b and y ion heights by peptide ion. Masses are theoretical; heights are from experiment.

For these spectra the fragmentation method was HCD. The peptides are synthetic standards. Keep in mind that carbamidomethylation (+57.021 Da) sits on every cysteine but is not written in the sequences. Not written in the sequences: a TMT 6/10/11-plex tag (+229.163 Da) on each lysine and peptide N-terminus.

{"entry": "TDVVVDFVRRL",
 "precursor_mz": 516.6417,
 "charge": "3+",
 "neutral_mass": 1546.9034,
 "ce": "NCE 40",
 "m_z": [288.203,331.218,345.724,403.238,446.245,452.772,502.306,545.313,551.840,609.354,630.861,644.382,690.441,743.450,858.477],
 "rel": [7,7,80,5,100,2,5,99,14,4,6,50,7,7,26],
 "label": ["y2","b1","y5^2+","y6^2+","b2","y7^2+","y8^2+","b3","y9^2+","y10^2+","b9^2+","b4","y5","b5","b6"]}

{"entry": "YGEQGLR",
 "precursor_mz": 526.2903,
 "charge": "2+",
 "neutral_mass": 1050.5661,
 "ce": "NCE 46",
 "m_z": [175.119,288.203,345.224,393.234,450.255,473.283,579.298,602.326,659.347,707.356,764.378],
 "rel": [100,3,7,20,26,24,53,2,16,30,26],
 "label": ["y1","y2","y3","b1","b2","y4","b3","y5","y6","b4","b5"]}

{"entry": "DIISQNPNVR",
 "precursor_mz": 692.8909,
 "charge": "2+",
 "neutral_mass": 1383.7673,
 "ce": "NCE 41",
 "m_z": [175.119,274.187,345.197,388.230,458.281,485.283,571.365,599.326,658.397,727.385,786.456,814.417,900.499,927.501,997.552,1040.585,1111.594],
 "rel": [45,10,100,2,57,32,47,8,27,7,26,24,30,19,1,39,3],
 "label": ["y1","y2","b1","y3","b2","y4","b3","y5","b4","y6","b5","y7","b6","y8","b7","y9","b8"]}

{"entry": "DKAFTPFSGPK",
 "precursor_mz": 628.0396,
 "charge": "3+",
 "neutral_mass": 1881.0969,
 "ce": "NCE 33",
 "m_z": [237.168,345.197,351.731,376.276,387.250,431.255,460.784,473.328,511.308,530.350,559.834,617.382,633.368,676.884,702.455,705.395,764.450,769.461,773.492,861.503,920.561,962.551,1021.608],
 "rel": [7,37,8,40,24,15,69,44,100,52,10,83,28,11,5,8,31,14,13,69,15,8,13],
 "label": ["y2^2+","b1","b2^2+","y1","b3^2+","y6^2+","b4^2+","y2","b5^2+","y3","b6^2+","y4","b7^2+","b8^2+","b2","b9^2+","y5","y10^2+","b3","y6","b4","y7","b5"]}